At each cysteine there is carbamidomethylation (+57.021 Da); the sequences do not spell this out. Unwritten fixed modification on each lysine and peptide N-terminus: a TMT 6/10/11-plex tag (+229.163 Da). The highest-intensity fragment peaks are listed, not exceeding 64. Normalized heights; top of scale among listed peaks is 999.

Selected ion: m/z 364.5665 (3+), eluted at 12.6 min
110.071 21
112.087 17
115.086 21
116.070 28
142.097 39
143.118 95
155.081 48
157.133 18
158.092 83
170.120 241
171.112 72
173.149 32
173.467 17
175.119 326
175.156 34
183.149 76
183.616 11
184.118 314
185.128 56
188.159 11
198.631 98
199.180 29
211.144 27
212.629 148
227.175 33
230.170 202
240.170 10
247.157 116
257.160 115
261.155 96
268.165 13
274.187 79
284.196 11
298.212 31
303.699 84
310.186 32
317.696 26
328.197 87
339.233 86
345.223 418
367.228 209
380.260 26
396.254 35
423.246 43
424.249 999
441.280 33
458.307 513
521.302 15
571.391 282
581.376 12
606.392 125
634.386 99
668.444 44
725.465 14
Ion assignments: y1 = 175.119; y2 = 274.187; y3 = 345.223; y4 = 458.307; y5 = 571.391; y6 = 668.444; y7 = 725.465; b1 = 367.228; b1^2 = 184.118; b2 = 424.249; b2^2 = 212.629; b3 = 521.302; b3^2 = 261.155; b4 = 634.386; b4^2 = 317.696; y1-17 = 158.092; y2-17 = 257.160; y3-17 = 328.197; y4-17 = 441.280; a1 = 339.233; a2 = 396.254; a4 = 606.392; internal-AV-28 = 143.118; internal-GP = 155.081; internal-IA-28 = 157.133; internal-AV = 171.112; internal-PL-28 = 183.149; internal-IA = 185.128; internal-LI-28 = 199.180; internal-PL = 211.144; internal-LI = 227.175; internal-GPL = 268.165; internal-IAV = 284.196; internal-LIA = 298.212; H immonium = 110.071; R-17 immonium = 112.087; intact tag = 230.170
Peptide: HGPLIAVR
Estimated confidence: high, 99%
Also possible: n/a
Formula: C47[13C]4H87N14[15N]O11
Theoretical neutral mass: 1090.6814 Da
Matched intensity: 85%
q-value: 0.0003
From protein: FAD-dependent oxidoreductase 2 FAD-binding domain-containing protein (CTHT_0020680, G0S3E1)
Protein positions: 484-491
Precursor neutral mass: 1090.678 Da
Residues whose order the peaks leave open: none

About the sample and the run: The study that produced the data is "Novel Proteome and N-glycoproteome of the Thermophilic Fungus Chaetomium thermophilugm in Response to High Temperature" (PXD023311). The biological material was derived from Thermochaetoides thermophila. Proteins were digested with trypsin. Which instrument and fragmentation? Q Exactive Plus and HCD.